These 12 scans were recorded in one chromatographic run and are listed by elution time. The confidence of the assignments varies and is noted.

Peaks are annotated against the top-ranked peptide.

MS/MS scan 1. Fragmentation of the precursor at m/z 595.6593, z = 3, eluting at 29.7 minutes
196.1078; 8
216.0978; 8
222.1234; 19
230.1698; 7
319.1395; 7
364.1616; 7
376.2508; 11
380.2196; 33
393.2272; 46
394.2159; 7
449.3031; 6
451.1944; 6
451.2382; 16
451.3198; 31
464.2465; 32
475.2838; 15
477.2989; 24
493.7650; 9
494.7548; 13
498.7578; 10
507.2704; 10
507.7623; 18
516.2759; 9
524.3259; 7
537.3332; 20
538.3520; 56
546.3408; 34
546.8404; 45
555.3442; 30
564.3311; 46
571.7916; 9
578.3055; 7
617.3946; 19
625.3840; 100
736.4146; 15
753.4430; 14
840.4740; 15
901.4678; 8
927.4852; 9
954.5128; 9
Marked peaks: none made
Matches: no peptide assigned

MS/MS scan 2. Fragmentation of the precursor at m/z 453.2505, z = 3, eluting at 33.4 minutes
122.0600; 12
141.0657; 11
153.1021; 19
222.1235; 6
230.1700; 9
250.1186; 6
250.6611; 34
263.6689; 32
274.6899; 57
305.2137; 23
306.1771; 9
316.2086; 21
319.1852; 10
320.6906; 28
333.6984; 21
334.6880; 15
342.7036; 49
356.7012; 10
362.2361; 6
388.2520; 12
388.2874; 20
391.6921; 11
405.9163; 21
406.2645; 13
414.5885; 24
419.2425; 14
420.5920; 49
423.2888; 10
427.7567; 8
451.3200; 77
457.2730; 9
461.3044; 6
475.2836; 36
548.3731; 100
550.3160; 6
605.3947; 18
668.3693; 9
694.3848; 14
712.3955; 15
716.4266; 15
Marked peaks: none made
Matches: not identified

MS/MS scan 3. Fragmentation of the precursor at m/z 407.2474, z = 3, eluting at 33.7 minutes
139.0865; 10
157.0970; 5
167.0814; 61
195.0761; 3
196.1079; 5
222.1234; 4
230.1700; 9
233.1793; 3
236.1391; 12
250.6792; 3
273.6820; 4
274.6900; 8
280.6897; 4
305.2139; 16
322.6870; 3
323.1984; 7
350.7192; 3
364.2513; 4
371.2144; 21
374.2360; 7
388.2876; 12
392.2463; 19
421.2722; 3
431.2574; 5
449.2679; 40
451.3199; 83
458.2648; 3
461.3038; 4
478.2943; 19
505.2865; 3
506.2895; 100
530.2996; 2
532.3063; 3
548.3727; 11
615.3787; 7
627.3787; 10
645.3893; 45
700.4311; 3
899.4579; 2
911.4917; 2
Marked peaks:
| m/z | ion |
|---|---|
| 139.09 | internal-PS(-18.01)-CO |
| 167.08 | internal-PS(-18.01) |
| 274.69 | y(2)++ |
| 305.21 | tag ion |
| 364.25 | a(1) |
| 392.25 | b(1) |
| 421.27 | a(2) |
| 431.26 | b(2)-H2O |
| 449.27 | b(2) |
| 451.32 | y(1) |
| 478.29 | a(3) |
| 506.29 | b(3) |
| 548.37 | y(2) |
Matches:
* (+304.21)-SGGPS(-18.01)PK(+304.21)	85%
* anything else	15%
Protein: RNA binding motif protein, X-linked-like-1 (RBMXL1, Q96E39)

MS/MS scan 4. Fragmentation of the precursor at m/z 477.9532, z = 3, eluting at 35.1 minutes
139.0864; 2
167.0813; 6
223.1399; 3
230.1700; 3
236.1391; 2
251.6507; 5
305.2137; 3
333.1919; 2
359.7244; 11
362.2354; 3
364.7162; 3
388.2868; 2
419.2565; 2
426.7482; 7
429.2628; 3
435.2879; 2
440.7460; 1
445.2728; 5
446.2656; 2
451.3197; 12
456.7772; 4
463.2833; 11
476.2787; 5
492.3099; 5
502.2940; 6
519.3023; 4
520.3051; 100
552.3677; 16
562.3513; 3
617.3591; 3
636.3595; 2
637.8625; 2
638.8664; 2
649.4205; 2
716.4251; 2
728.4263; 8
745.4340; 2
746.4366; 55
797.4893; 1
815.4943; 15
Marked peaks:
| m/z | ion |
|---|---|
| 139.09 | internal-PS(-18.01)-CO |
| 167.08 | internal-PS(-18.01) |
| 305.21 | tag ion |
| 359.72 | y(4)++ |
| 362.24 | b(1) |
| 435.29 | a(2) |
| 445.27 | b(2)-H2O |
| 451.32 | y(1) |
| 456.78 | y(6)++ |
| 463.28 | b(2) |
| 476.28 | y(7)-H2O++ |
| 492.31 | a(3) |
| 502.29 | b(3)-H2O |
| 520.31 | b(3) |
| 552.37 | y(2) |
| 617.36 | b(4) |
| 649.42 | y(3) |
| 716.43 | p++ |
| 797.49 | y(5)-H2O |
| 815.49 | y(5) |
Matches:
* (+304.21)-GTGPPS(-18.01)PTK(+304.21)	90%
Protein: Tubulinyl-Tyr carboxypeptidase 1 (VASH1, Q7L8A9)

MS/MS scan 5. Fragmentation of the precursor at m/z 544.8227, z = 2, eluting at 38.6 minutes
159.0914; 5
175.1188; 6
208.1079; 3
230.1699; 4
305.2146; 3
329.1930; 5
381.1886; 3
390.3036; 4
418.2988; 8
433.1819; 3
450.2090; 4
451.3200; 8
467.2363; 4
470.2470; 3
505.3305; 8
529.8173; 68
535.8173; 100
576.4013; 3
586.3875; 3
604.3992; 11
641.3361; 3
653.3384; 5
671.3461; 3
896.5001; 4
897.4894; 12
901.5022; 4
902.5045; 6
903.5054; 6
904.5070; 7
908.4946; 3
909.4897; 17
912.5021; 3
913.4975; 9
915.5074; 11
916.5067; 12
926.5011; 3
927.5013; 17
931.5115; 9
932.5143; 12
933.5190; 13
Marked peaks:
| m/z | ion |
|---|---|
| 175.12 | y(1) |
| 305.21 | tag ion |
| 329.19 | y(3) |
| 381.19 | y(4)-NH3 |
| 390.30 | a(1) |
| 418.30 | b(1) |
| 467.24 | y(5)-H2O |
| 505.33 | b(2) |
| 535.82 | p-H2O++ |
| 576.40 | a(3) |
| 586.39 | b(3)-H2O |
| 604.40 | b(3) |
| 653.34 | y(7)-H2O |
| 671.35 | y(7) |
Matches:
* (+304.21)-ISVSS(-18.01)PGR	75%
* (+304.21)-ISVS(-18.01)SPGR	10%
Protein: Protein phosphatase 1 regulatory subunit 37 (PPP1R37, O75864)

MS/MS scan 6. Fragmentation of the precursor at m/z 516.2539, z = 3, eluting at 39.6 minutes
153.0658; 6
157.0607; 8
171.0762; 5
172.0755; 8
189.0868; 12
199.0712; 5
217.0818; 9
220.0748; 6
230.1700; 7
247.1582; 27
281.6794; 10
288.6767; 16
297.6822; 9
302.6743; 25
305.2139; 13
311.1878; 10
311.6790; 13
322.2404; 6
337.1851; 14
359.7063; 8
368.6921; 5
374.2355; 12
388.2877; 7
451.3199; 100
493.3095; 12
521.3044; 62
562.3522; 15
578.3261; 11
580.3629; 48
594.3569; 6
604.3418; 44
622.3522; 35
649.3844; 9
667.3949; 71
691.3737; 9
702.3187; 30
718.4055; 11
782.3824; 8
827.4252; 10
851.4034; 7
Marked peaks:
| m/z | ion |
|---|---|
| 189.09 | internal-SE-CO |
| 199.07 | internal-SE-H2O |
| 217.08 | internal-SE |
| 281.68 | y(2)-H2O++ |
| 305.21 | tag ion |
| 451.32 | y(1) |
| 521.30 | b(2)-H3PO4 |
| 562.35 | y(2)-H2O |
| 580.36 | y(2) |
| 622.35 | b(3)-H3PO4 |
| 649.38 | y(3)-H2O |
| 667.39 | y(3) |
| 702.32 | b(3)-H2O |
| 782.38 | b(4)-H3PO4 |
| 827.43 | y(4) |
Matches:
* (+304.21)-S(+79.97)FTC(+57.02)SEK(+304.21)	99%
Protein: Rho guanine nucleotide exchange factor 17 (ARHGEF17, Q96PE2)

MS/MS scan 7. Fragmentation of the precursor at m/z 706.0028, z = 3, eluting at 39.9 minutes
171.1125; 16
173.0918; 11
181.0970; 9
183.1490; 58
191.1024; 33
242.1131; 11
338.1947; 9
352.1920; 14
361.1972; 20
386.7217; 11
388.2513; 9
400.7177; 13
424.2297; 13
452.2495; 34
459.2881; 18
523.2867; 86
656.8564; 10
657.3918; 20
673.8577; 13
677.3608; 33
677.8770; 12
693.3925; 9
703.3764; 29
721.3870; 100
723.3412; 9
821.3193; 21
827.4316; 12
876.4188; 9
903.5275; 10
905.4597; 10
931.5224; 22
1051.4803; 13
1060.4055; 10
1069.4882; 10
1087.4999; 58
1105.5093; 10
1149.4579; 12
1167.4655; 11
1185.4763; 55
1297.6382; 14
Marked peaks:
| m/z | ion |
|---|---|
| 173.09 | y(2)-H2O |
| 191.10 | y(2) |
| 452.25 | b(1) |
| 459.29 | b(2)-CH4SO |
| 523.29 | b(2) |
| 657.39 | b(4)-CH4SO |
| 677.88 | b(10)-H3PO4++ |
| 693.39 | a(4) |
| 703.38 | b(4)-H2O |
| 721.39 | b(4) |
| 827.43 | b(13)-H3PO4++ |
| 876.42 | b(13)++ |
| 903.53 | a(6) |
| 931.52 | b(6) |
| 1087.50 | y(11)-H3PO4 |
| 1167.47 | y(11)-H2O |
| 1185.48 | y(11) |
| 1297.64 | y(13)-H3PO4 |
Matches:
* (+304.21)-M(+15.99)APTPIPTRS(+79.97)PSDSSTA	85%
* anything else	15%
Protein: Drebrin (DBN1, Q16643); Specificity: one end was not made by the enzyme

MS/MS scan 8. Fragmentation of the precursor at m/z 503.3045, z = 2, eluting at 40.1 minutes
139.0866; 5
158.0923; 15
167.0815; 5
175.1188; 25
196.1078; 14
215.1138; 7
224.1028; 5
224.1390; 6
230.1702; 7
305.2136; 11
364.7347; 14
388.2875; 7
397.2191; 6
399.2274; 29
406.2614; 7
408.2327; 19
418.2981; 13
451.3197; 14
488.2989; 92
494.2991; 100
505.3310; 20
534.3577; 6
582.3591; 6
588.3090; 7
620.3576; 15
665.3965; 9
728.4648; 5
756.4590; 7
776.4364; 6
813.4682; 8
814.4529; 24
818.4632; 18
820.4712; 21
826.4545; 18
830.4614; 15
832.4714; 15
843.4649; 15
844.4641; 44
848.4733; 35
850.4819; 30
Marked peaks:
| m/z | ion |
|---|---|
| 158.09 | y(1)-NH3 |
| 175.12 | y(1) |
| 215.11 | y(2)-NH3 |
| 305.21 | tag ion |
| 397.22 | y(4)-NH3 |
| 418.30 | b(1) |
| 494.30 | p-H2O++ |
| 505.33 | b(2) |
| 588.31 | y(6) |
| 756.46 | b(5)-H2O |
| 813.47 | b(6)-H2O |
Matches:
* (+304.21)-LSSS(-18.01)LGR	40%
* (+304.21)-ISSS(-18.01)LGR	40%
* (+304.21)-LSS(-18.01)SLGR	10%

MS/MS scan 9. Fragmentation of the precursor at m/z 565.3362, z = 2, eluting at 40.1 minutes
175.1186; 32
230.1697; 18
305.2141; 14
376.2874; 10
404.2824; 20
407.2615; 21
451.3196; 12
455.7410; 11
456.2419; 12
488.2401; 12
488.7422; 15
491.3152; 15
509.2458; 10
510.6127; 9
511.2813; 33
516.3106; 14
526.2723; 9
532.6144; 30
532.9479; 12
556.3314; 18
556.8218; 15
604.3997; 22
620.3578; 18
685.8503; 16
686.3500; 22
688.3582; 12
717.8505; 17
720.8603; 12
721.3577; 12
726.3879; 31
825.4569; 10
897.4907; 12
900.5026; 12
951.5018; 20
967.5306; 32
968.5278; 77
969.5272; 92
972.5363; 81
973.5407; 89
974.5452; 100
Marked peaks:
| m/z | ion |
|---|---|
| 175.12 | y(1) |
| 305.21 | tag ion |
| 376.29 | a(1) |
| 404.28 | b(1) |
| 491.32 | b(2) |
| 509.25 | y(5)-NH3 |
| 526.27 | y(5) |
| 556.33 | p-H2O++ |
| 556.82 | p-NH3++ |
| 604.40 | b(3) |
| 726.39 | y(7) |
Matches:
* (+304.21)-VSLAS(-18.01)PNR	80%
* anything else	20%

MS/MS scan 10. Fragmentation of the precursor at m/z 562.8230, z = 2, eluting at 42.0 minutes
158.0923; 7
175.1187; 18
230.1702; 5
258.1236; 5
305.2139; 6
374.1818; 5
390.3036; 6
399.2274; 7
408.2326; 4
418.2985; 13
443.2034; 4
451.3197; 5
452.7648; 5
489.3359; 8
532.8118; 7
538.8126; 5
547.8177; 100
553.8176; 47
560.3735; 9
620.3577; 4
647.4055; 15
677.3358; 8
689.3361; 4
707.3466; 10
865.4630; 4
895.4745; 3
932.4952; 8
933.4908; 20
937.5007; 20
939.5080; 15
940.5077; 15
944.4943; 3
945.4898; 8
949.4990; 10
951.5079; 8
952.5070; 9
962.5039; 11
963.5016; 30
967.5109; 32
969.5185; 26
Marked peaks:
| m/z | ion |
|---|---|
| 158.09 | y(1)-NH3 |
| 175.12 | y(1) |
| 305.21 | tag ion |
| 374.18 | y(3)-NH3 |
| 390.30 | a(1) |
| 418.30 | b(1) |
| 489.34 | b(2) |
| 553.82 | p-H2O++ |
| 560.37 | b(3) |
| 647.41 | b(4) |
| 689.34 | y(7)-H2O |
| 707.35 | y(7) |
Matches:
* (+304.21)-IAASSS(-18.01)FR	65%
* (+304.21)-IAASS(-18.01)SFR	15%
* (+304.21)-LAADFQR	10%
* anything else	10%

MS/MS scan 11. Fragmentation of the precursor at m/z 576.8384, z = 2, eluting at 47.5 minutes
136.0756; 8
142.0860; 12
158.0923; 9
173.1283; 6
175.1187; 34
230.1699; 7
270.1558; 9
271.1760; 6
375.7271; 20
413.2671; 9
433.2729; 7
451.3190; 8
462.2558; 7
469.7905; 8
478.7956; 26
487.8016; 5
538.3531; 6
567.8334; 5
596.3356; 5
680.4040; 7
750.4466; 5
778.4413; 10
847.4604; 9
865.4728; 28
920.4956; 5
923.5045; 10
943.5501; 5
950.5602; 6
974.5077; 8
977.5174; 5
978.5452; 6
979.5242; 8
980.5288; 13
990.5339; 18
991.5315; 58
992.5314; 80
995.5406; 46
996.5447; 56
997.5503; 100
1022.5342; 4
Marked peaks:
| m/z | ion |
|---|---|
| 136.08 | imm Y |
| 158.09 | y(1)-NH3 |
| 175.12 | y(1) |
| 271.18 | y(2)-NH3 |
| 433.27 | b(2) |
| 567.83 | p-H2O++ |
| 596.34 | b(3) |
| 750.45 | a(5) |
| 778.44 | b(5) |
| 847.46 | b(6)-H2O |
| 865.47 | b(6) |
Matches:
* (+304.21)-GAYS(-18.01)LSIR	60%
* (+304.21)-GAYSLS(-18.01)IR	25%

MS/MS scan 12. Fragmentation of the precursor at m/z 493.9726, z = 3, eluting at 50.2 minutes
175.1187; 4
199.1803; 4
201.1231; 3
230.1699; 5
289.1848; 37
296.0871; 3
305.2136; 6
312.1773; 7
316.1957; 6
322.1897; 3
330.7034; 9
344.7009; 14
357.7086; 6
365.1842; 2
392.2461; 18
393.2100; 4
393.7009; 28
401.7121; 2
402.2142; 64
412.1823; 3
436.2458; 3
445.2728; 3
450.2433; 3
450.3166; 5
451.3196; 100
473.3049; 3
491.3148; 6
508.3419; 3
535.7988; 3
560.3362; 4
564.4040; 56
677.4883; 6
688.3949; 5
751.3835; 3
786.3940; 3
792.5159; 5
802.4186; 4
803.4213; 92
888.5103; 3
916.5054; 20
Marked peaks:
| m/z | ion |
|---|---|
| 305.21 | tag ion |
| 392.25 | b(1) |
| 412.18 | internal-VS(-18.01)QD |
| 451.32 | y(1) |
| 473.30 | b(2)-H2O |
| 491.31 | b(2) |
| 560.34 | b(3) |
| 564.40 | y(2) |
| 677.49 | y(3) |
| 688.39 | b(4) |
| 786.39 | b(5)-NH3 |
| 792.52 | y(4) |
| 803.42 | b(5) |
| 888.51 | a(6) |
| 916.51 | b(6) |
Matches:
* (+304.21)-SVS(-18.01)QDLIK(+304.21)	90%
Protein: LIM and calponin homology domains-containing protein 1 (LIMCH1, Q9UPQ0)

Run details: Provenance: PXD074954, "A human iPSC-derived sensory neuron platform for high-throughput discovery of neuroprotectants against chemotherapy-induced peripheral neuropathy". The sample comes from Homo sapiens. SDS lysis, reduction/alkylation, methanol/chloroform precipitation, Lys-C/trypsin digestion, Fe-NTA phosphopeptide enrichment, TMTpro 18plex labelling, high-pH reversed-phase fractionation into 24 fractions, LC-MS/MS on Orbitrap Ascend. Sample conditions: run type: fraction series; extract: Fe-NTA phosphopeptide enrichment; fraction: 20. The proteins had been digested by trypsin. MS2 spectra: HCD, acquired on Orbitrap Ascend.